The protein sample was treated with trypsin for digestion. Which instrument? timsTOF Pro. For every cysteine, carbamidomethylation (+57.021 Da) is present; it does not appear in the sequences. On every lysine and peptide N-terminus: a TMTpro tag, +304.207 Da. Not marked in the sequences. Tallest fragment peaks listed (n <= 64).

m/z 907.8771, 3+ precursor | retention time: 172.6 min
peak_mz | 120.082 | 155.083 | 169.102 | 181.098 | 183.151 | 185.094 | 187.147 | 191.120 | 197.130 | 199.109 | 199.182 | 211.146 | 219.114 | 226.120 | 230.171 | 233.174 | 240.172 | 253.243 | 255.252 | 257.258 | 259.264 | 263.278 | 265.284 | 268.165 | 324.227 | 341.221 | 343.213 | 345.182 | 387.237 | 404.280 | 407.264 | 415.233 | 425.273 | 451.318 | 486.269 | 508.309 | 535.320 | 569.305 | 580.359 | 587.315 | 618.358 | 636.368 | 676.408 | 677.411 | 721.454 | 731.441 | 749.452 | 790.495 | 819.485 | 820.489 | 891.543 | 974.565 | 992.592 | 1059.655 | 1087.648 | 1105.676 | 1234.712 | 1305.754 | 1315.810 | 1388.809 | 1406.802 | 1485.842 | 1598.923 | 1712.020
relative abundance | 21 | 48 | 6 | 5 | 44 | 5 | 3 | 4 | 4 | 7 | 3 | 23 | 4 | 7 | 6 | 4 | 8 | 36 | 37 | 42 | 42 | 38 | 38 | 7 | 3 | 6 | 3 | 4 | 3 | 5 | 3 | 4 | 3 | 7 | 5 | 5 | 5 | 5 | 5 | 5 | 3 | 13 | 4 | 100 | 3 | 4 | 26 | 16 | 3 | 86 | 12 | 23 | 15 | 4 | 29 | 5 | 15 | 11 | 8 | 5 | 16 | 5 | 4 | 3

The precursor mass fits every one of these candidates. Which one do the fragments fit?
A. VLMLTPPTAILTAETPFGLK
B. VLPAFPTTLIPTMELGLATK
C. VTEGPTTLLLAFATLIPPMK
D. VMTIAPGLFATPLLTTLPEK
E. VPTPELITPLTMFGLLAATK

VMTIAPGLFATPLLTTLPEK, choice D. Matches (b and y ions) = 2 for A, 2 for B, 2 for C, 18 for D and 2 for E.

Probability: 99%
Fragment ions:
* 677.411 = y(3)
* 820.489 = b(5)
* 1087.648 = b(8)
* 749.452 = b(4)
* 974.565 = b(7)
* 120.082 = imm. F
* 1406.802 = b(11)
* 790.495 = y(4)
* 992.592 = y(6)
* 1234.712 = b(9)
* 636.368 = b(3)
* 891.543 = y(5)
* 1305.754 = b(10)
* 1315.810 = y(9)
* 268.165 = int. PGL
* 451.318 = y(1)
* 226.120 = int. APG
* 199.109 = int. TP
* 587.315 = int. PGLFAT
* 1105.676 = y(7)
* 486.269 = int. PGLFA
* 181.098 = int. TP-H2O
* 404.280 = b(1)
* 580.359 = y(2)
* 535.320 = b(2)
* 1485.842 = b(12)-H2O
* 1598.923 = b(13)-H2O
* 415.233 = int. PGLF
* 731.441 = b(4)-H2O
* 1059.655 = a(8)
* 219.114 = int. FA
* 1712.020 = b(14)-H2O
* 387.237 = y(4)-NH3^2+
* 721.454 = a(4)
* 324.227 = int. PLL
* 425.273 = int. TPLL
* 618.358 = b(3)-H2O